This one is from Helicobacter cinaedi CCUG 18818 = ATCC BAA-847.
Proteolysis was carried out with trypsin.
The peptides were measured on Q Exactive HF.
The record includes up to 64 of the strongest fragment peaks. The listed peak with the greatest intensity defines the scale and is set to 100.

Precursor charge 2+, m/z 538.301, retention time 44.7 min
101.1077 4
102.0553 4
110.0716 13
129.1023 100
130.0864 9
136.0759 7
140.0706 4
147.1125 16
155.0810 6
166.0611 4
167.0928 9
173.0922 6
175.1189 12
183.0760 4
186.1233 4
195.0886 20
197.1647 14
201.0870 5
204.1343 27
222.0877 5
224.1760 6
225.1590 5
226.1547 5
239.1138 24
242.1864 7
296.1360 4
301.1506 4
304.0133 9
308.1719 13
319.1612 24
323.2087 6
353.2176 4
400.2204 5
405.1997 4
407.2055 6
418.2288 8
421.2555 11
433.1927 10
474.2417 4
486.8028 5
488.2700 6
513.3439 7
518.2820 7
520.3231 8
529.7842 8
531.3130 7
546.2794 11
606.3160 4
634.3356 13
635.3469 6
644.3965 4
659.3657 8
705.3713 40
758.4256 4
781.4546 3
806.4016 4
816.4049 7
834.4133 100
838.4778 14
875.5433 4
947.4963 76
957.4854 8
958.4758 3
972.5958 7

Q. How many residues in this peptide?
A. A total of 9 residues.

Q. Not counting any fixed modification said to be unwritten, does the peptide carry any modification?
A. No, none.

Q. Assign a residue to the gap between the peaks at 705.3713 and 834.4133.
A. The separation is 129.0420, consistent with glutamate (E) at residue mass 129.0426.

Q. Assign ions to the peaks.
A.
ion	m/z
a(1)	101.1077
imm E	102.0553
y(1)	175.1189
b(2)-H2O	224.1760
b(2)-NH3	225.1590
b(2)	242.1864
b(3)-H2O	353.2176
internal ANIT	400.2204
y(3)	407.2055
precursor-NH3^2	529.7842
y(5)	634.3356
y(6)	705.3713
y(7)-H2O	816.4049
y(7)	834.4133
y(8)	947.4963

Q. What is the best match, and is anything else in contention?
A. KLEANITMR - 99%

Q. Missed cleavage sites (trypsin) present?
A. Missed sites: 1, after K1.

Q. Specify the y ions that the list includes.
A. y1, y3, y5, y6, y7 and y8.